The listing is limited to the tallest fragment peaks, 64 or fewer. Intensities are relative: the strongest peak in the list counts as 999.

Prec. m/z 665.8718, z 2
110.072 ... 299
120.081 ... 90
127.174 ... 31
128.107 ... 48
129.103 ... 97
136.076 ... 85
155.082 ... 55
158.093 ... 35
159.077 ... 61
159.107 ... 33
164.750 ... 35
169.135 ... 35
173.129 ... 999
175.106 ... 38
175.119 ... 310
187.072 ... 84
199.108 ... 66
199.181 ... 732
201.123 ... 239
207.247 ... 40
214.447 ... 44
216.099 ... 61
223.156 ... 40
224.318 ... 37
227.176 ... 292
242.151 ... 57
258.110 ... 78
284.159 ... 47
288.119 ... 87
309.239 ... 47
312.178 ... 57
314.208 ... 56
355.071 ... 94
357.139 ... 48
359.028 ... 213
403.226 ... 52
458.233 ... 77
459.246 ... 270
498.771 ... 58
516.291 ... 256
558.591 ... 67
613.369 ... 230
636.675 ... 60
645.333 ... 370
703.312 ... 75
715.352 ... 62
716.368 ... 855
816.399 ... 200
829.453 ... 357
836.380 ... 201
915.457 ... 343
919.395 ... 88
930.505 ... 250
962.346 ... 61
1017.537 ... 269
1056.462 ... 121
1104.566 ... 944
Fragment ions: y1-NH3 = 158.09 | internal LS-CO = 173.13 | y1 = 175.12 | a2 = 199.18 | internal LS = 201.12 | b2 = 227.18 | b3 = 314.21 | y5 = 516.29 | y6 = 645.33 | y7 = 716.37 | y8 = 829.45 | y9 = 930.51 | y10 = 1017.54 | y11 = 1104.57
Putative peptide: LLSSTLAELNGGR (99%)
Modifications: none
Theoretical neutral mass: 1329.7252 Da
Error: +2.9 ppm
Intensity explained: 60%
Bond coverage: 8 of 12
Protein: Thyroid receptor-interacting protein 6 (TRIP6, Q15654)
Position in protein: 99-111
Observed mass: 1329.729 Da
Stretches of unproven order: L9-G12

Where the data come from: The sample is from Homo sapiens. Spectra were acquired by HCD fragmentation.